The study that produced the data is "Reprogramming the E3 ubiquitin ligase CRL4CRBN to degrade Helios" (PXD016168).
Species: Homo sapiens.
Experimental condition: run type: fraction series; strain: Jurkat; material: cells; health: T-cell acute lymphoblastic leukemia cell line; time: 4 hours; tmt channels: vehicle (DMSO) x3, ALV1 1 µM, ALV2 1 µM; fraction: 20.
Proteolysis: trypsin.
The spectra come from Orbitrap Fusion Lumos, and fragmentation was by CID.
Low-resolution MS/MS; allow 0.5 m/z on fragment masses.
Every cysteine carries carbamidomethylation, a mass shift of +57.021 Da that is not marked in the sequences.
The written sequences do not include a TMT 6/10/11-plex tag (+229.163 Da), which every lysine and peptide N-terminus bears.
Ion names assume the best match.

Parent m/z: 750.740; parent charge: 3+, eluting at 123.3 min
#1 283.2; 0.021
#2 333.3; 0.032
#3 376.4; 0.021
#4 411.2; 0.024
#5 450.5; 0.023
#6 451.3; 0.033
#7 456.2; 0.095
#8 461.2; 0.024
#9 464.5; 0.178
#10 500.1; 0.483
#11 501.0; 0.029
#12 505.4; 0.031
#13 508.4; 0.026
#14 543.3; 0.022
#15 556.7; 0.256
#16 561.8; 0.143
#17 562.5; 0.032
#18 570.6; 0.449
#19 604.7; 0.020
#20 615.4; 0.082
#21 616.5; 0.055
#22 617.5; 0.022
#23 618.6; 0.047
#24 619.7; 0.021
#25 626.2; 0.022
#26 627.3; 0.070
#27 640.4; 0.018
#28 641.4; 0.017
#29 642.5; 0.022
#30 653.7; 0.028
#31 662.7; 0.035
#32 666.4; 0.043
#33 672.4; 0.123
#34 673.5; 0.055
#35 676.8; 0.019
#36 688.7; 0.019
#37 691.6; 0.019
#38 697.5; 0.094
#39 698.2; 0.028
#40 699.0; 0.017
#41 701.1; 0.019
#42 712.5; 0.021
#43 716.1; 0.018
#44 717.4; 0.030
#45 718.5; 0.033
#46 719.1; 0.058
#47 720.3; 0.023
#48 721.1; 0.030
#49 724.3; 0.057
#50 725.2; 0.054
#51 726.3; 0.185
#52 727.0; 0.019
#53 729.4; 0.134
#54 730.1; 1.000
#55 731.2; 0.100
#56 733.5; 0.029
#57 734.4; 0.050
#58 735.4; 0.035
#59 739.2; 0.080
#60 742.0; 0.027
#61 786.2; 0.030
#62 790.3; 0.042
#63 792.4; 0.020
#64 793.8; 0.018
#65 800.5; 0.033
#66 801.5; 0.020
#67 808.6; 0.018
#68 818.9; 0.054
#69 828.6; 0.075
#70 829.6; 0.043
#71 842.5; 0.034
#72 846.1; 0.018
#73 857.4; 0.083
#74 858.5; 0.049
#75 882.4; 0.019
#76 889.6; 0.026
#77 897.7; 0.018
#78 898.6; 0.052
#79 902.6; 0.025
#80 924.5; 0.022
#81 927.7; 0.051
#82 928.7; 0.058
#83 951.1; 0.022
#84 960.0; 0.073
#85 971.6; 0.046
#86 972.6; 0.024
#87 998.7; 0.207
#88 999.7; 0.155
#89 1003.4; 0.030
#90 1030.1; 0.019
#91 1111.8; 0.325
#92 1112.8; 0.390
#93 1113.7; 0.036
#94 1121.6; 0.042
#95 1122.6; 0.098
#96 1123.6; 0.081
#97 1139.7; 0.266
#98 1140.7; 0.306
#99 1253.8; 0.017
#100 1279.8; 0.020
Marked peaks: 333.3 [y3 +SAR], 461.2 [y5 +GA], 615.4 [y7 +PG], 672.4 [y8 +G], 729.4 [y9 +G], 857.4 [y11 +GA], 971.6 [y12 +N], 1139.7 [y14 +PA], 570.6 [y14++], 456.2 [b2 +LL], 642.5 [b4 +GE], 828.6 [b6 +EG], 927.7 [b7 +V], 464.5 [b7++], 998.7 [b8 +A], 500.1 [b8++], 1111.8 [b9 +L], 556.7 [b9++], 1279.8 [b11 +PA], 697.5 [b12++ +N], 726.3 [b13++ +G], 1122.6 [y14-NH3], 561.8 [y14-NH3++ or y14-H2O++], 673.5 [y8 iso1], 829.6 [b6 iso1], 858.5 [y11 iso1], 972.6 [y12 iso1], 999.7 [b8 iso1], 1123.6 [y14-NH3 iso1]
Call: LLGEEGVALPANGAGGPGGASAR
Est. probability: 0.99
Molecular formula: C93[13C]4H161N28[15N]O32
Intensity explained: 50%
Protein: Solute carrier family 12 member 9 (SLC12A9, Q9BXP2)
Taxon: Homo sapiens
Measured neutral mass: 2249.198 Da